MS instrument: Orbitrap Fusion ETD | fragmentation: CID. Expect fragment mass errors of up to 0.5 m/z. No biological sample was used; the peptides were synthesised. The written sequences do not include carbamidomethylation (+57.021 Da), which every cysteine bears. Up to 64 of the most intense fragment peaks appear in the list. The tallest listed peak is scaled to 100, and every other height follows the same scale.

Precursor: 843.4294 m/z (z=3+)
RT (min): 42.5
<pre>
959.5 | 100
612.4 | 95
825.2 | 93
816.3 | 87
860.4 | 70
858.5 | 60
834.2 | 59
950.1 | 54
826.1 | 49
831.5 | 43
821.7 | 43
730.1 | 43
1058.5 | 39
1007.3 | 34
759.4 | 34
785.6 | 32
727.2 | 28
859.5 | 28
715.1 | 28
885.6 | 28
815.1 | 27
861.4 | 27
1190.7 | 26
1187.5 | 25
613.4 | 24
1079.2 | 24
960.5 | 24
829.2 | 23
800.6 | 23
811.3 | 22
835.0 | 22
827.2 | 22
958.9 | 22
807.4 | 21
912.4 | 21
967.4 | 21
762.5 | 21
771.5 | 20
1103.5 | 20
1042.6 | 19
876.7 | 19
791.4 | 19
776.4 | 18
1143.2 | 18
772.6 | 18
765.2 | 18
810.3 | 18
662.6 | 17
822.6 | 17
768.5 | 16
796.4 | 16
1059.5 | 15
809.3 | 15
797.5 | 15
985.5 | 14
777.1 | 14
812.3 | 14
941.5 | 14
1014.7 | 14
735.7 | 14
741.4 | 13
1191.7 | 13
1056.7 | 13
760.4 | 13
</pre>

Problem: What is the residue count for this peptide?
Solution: A total of 22 residues.

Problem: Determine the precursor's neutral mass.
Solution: The m/z less the proton mass (1.00728), all multiplied by 3, is 2527.266 Da.

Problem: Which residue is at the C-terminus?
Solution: K = lysine.

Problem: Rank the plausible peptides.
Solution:
* ENKEEELIDKLEVVTM[Oxidation]PSPSPK | 0.99

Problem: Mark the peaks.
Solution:
  959.5 y9
  612.4 y6
  860.4 y8
  950.1 y17(2+)
  1058.5 y10
  759.4 y7
  785.6 b13(2+)
  715.1 y13(2+)
  885.6 y16(2+) or b15(2+)
  861.4 y8 isotope
  1187.5 y11
  613.4 y6 isotope
  1079.2 y19(2+)
  960.5 y9 isotope
  829.2 y15(2+)
  1143.2 y20(2+) or b20(2+)
  1059.5 y10 isotope
  985.5 b8
  1014.7 y18(2+)
  760.4 y7 isotope

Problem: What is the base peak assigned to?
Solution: Ion y9 is the peak at m/z 959.5: the last 9 residues (VTMPSPSPK), charge 1+.

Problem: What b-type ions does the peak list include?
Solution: b8 and b13.

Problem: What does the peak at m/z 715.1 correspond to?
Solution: Ion: y13(2+). m/z: 715.1. Corresponds to the last 13 residues (KLEVVTMPSPSPK), charge 2+.

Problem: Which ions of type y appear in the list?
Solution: y6, y7, y8, y9, y10, y11, y13, y15, y17, y18 and y19.